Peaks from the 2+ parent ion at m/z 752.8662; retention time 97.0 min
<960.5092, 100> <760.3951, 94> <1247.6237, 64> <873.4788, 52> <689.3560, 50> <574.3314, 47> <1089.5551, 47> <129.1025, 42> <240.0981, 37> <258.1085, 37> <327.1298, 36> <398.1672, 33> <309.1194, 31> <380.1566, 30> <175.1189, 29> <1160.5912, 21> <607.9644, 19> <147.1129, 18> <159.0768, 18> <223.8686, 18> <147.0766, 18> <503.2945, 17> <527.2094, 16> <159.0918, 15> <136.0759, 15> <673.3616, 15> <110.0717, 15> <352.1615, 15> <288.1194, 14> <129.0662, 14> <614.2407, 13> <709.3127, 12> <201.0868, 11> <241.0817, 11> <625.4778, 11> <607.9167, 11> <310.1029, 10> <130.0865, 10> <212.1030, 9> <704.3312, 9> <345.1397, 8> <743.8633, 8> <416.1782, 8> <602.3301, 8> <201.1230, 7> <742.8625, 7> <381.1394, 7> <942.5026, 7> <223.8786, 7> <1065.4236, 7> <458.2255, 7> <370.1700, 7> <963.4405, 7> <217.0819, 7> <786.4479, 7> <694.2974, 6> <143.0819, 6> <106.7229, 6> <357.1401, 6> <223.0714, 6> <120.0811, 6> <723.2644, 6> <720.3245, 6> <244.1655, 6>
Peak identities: 175.1189 -> y1; 503.2945 -> y4; 574.3314 -> y5; 689.3560 -> y6; 760.3951 -> y7; 873.4788 -> y8; 960.5092 -> y9; 1089.5551 -> y10; 1160.5912 -> y11; 1247.6237 -> y12; 258.1085 -> b2; 345.1397 -> b3; 416.1782 -> b4; 942.5026 -> y9-H2O; 240.0981 -> b2-H2O; 241.0817 -> b2-NH3; 327.1298 -> b3-H2O; 398.1672 -> b4-H2O; 527.2094 -> b5-H2O; 614.2407 -> b6-H2O; 743.8633 -> parent-H2O++; 159.0768 -> SA internal; 201.0868 -> AE internal; 201.1230 -> SL internal; 217.0819 -> ES internal; 288.1194 -> SAE internal
Candidates, best first: {"EQSAESLADASLQR": "secure"}
Monoisotopic mass: 1503.7165 Da; Mass error: +0.9 ppm; Intensity explained: 64%; From protein: TIM2 protein (timeout, Q9NAX2); Protein's organism: Drosophila melanogaster

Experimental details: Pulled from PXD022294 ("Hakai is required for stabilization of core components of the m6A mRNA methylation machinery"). Material from Drosophila melanogaster was analysed. Sample details: strain: S2R+; material: cells; genotype: control knockdown (lacZ dsRNA). The protease used was trypsin. How were the spectra acquired? On Q Exactive Plus, using HCD.